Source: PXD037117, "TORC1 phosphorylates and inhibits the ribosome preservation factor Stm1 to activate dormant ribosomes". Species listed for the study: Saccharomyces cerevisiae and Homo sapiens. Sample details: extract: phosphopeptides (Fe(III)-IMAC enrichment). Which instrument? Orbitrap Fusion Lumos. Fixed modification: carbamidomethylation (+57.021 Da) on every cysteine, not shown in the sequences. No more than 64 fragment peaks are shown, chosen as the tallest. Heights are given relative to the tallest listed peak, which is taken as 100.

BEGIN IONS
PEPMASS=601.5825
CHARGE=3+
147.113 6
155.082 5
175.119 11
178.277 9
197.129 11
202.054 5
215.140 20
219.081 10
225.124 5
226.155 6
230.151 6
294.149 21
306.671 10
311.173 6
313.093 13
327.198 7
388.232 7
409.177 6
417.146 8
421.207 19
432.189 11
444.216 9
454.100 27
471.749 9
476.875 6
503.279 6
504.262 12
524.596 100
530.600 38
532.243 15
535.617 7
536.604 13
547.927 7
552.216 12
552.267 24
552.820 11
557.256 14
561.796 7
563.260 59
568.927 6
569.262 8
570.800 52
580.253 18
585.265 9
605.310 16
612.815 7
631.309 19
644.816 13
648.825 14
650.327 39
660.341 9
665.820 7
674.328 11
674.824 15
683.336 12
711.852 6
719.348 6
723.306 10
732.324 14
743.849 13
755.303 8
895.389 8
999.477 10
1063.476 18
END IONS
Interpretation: unknown